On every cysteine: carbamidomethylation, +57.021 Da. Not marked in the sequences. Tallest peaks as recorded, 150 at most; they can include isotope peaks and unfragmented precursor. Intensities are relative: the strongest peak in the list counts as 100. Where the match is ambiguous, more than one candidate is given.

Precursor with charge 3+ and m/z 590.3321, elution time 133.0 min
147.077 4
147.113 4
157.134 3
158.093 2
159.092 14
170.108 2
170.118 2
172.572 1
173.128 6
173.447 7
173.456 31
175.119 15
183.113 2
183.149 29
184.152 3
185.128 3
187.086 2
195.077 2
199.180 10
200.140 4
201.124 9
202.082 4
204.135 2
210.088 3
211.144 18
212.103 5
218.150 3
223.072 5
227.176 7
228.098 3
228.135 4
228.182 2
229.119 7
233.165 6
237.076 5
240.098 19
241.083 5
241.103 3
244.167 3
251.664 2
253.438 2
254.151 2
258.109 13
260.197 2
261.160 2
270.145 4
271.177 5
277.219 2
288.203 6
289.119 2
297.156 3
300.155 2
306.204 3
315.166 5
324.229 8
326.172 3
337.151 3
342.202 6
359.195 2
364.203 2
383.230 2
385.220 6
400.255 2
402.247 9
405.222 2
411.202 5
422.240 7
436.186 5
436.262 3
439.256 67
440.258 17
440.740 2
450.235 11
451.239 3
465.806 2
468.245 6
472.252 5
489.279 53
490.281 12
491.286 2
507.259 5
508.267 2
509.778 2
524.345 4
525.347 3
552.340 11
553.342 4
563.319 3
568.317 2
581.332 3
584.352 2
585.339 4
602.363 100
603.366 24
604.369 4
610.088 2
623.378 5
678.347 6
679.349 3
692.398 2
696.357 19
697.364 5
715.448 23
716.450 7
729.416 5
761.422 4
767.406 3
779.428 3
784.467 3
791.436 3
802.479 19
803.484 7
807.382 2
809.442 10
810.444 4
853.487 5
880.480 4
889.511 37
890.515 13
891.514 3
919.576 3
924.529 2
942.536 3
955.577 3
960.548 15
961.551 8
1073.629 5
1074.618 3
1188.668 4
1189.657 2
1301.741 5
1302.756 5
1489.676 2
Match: EQPILDIASSIISNLR
ID confidence: very high
Elemental formula: C77H133N21O26; Precursor error: +0.8 ppm; Share of listed intensity explained: 78%; Backbone bonds with an ion: 13 of 15; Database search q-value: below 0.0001; Measured neutral mass: 1767.974 Da; Stretches of unproven order: E1-Q2, P3-I4
Identified fragments:
  157.134 int. IA-CO
  158.093 y_1-NH3
  173.128 int. SI-CO
  175.119 y_1
  183.113 int. SI-H2O
  183.149 int. PI-CO
  184.152 int. PI-CO M+1
  185.128 int. IA
  199.180 int. IL-CO
  200.140 int. NL-CO
  201.124 int. SI
  202.082 int. SN
  211.144 int. PI
  227.176 int. IL
  228.135 int. NL
  229.119 int. LD
  240.098 b_2-H2O
  241.083 b_2-NH3
  241.103 b_2-H2O M+1
  258.109 b_2
  271.177 y_2-NH3
  288.203 y_2
  297.156 int. ISN-H2O
  300.155 int. DIA
  315.166 int. ISN
  324.229 int. PIL
  337.151 b_3-H2O
  342.202 int. ILD
  359.195 int. IASS
  385.220 y_3-NH3
  402.247 y_3
  439.256 int. PILD
  440.258 int. PILD M+1
  450.235 b_4-H2O
  451.239 b_4-H2O M+1
  468.245 b_4
  472.252 y_4-NH3
  489.279 y_4
  490.281 y_4 M+1
  491.286 y_4 M+2
  552.340 int. PILDI
  553.342 int. PILDI M+1
  563.319 b_5-H2O
  581.332 b_5
  584.352 y_5-H2O
  585.339 y_5-NH3
  602.363 y_5
  603.366 y_5 M+1
  604.369 y_5 M+2
  623.378 int. PILDIA
  678.347 b_6-H2O
  679.349 b_6-H2O M+1
  696.357 b_6
  697.364 b_6 M+1
  715.448 y_6
  716.450 y_6 M+1
  784.467 y_7-H2O
  791.436 b_7-H2O
  802.479 y_7
  803.484 y_7 M+1
  809.442 b_7
  810.444 b_7 M+1
  880.480 b_8
  889.511 y_8
  890.515 y_8 M+1
  891.514 y_8 M+2
  942.536 y_9-H2O
  960.548 y_9
  961.551 y_9 M+1
  1073.629 y_10
  1188.668 y_11
  1301.741 y_12
  1302.756 y_12 M+1

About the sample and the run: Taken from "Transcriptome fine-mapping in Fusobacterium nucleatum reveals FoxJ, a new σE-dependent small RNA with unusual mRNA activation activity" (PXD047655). Derived from Fusobacterium nucleatum subsp. nucleatum ATCC 23726. The sample: strain: ATCC 23726; material: cells; genome: NZ_CP028109.1. Cleavage enzyme: trypsin. These are HCD spectra acquired on Orbitrap Fusion.